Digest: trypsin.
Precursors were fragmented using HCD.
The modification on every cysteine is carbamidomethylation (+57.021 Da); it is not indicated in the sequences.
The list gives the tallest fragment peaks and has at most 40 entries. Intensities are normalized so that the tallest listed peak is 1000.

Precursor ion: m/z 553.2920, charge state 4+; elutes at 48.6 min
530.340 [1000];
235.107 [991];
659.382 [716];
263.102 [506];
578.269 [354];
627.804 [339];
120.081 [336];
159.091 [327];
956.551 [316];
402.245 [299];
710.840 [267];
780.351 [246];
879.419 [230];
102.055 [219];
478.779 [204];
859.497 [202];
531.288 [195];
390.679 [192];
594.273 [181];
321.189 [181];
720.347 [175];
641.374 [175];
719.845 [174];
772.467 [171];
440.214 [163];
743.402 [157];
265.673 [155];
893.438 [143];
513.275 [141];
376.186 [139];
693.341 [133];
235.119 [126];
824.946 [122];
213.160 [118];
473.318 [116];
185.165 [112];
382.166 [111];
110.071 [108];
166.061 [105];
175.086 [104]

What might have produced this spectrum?
DFIWGHRQDVPSLEGAVRK (confident)

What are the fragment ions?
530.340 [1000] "y5";
235.107 [991] "a2";
659.382 [716] "y6";
263.102 [506] "b2";
578.269 [354] "b9++";
627.804 [339] "b10++";
120.081 [336] "immonium F";
159.091 [327] "immonium W";
956.551 [316] "y9";
402.245 [299] "?";
710.840 [267] "b12-H2O++";
780.351 [246] "?";
879.419 [230] "?";
102.055 [219] "immonium E";
478.779 [204] "y9++";
859.497 [202] "y8";
531.288 [195] "y14+++";
390.679 [192] "?";
594.273 [181] "?";
321.189 [181] "y6-H2O++";
720.347 [175] "b12++ iso1";
641.374 [175] "y6-H2O";
719.845 [174] "b12++";
772.467 [171] "y7";
440.214 [163] "internal QDVP";
743.402 [157] "?";
265.673 [155] "y5++";
893.438 [143] "?";
513.275 [141] "?";
376.186 [139] "b3";
693.341 [133] "?";
235.119 [126] "?";
824.946 [122] "y15++";
213.160 [118] "?";
473.318 [116] "y4";
185.165 [112] "?";
382.166 [111] "?";
110.071 [108] "immonium H";
166.061 [105] "?";
175.086 [104] "?"

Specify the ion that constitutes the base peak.
The peak at m/z 530.340 is assigned to y5, which represents the last 5 residues (GAVRK), charge 1+.

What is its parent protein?
GDP-fucose protein O-fucosyltransferase 2 (POFUT2, Q9Y2G5), residues 297 to 315.

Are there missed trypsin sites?
2 missed: after R7 and R18.